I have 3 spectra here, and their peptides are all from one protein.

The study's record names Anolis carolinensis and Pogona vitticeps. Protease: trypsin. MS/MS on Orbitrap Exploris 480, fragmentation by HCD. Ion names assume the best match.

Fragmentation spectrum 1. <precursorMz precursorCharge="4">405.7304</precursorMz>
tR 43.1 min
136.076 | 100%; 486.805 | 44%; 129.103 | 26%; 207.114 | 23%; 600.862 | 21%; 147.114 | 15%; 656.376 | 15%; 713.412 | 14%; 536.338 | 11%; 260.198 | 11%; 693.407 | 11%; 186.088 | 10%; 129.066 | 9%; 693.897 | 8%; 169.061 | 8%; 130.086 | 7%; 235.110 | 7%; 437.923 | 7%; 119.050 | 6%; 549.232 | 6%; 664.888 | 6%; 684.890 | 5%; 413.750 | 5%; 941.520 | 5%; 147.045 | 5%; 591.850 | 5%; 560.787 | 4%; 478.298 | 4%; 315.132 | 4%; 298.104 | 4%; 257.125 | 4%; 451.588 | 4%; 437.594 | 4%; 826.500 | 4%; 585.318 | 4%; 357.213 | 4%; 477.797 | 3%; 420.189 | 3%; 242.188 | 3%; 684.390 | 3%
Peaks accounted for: 147.114 y1 | 260.198 y2 | 486.805 y8++ | 536.338 y9++ | 600.862 y10++ | 664.888 y11++ | 693.407 y12++ | 235.110 b2 | 420.189 b4 | 549.232 b5 | 129.103 y1-H2O | 130.086 y1-NH3 | 242.188 y2-H2O | 477.797 y8-H2O++ | 478.298 y8-NH3++ | 591.850 y10-H2O++ | 656.376 y11-NH3++ | 684.390 y12-H2O++ | 684.890 y12-NH3++ | 207.114 a2 | 129.066 AG internal | 186.088 GQ internal | 257.125 AGQ internal | 315.132 GQE internal | 585.318 PRSPF internal | 713.412 PRSPFK internal | 136.076 imm(Y)
Candidates, best first:
1. YAGQEVPRSPFKIK (99%)

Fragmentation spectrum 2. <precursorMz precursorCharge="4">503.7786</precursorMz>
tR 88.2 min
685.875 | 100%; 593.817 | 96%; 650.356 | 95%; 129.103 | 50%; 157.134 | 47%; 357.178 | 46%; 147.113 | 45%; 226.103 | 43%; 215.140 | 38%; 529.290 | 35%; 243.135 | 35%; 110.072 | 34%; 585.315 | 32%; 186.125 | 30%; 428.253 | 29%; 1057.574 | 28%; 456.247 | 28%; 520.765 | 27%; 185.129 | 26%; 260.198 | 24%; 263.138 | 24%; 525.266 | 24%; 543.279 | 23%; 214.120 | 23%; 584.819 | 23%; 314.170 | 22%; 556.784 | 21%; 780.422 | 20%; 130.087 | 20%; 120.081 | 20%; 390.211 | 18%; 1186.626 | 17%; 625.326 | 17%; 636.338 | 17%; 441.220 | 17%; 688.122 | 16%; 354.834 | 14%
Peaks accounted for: 147.113 y1 | 260.198 y2 | 1057.574 y8 | 529.290 y8++ | 1186.626 y9 | 593.817 y9++ | 650.356 y10++ | 685.875 y11++ | 243.135 b2 | 357.178 b3 | 456.247 b4 | 543.279 b5 | 129.103 y1-H2O | 130.087 y1-NH3 | 390.211 y6-H2O++ | 525.266 b5-H2O | 625.326 b6-NH3 | 215.140 a2 | 428.253 a4 | 157.134 AL-CO internal | 185.129 AL internal | 186.125 NV-CO internal | 214.120 NV internal | 314.170 ALE internal | 110.072 imm(H) | 120.081 imm(F)
Candidates, best first:
1. LENVSVALEFLDREHIK (99%)

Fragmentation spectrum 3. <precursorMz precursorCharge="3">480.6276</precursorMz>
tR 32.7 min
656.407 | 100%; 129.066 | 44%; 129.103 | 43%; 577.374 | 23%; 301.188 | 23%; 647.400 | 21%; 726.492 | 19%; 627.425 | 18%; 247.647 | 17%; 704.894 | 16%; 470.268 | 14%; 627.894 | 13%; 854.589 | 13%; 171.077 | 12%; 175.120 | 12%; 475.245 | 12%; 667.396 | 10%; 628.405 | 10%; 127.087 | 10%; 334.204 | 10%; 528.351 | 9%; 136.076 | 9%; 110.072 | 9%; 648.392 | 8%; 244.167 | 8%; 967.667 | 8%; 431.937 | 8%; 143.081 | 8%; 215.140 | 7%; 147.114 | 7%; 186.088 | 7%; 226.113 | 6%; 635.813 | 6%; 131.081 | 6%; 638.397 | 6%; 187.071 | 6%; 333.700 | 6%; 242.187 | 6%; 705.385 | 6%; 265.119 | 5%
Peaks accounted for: 147.114 y1 | 244.167 y2 | 301.188 y3 | 528.351 y5 | 627.425 y6 | 726.492 y7 | 854.589 y8 | 967.667 y9 | 577.374 y11++ | 627.894 y12++ | 656.407 y13++ | 129.066 b2 | 186.088 b3 | 129.103 y1-H2O | 647.400 y13-H2O++ | 187.071 GE internal | 242.187 LK internal
Candidates, best first:
1. GAGTGELKVVVKGPK (99%)

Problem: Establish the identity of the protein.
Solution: Filamin-C isoform X1 (FLNC, A0ABM5GLI9, Pogona vitticeps).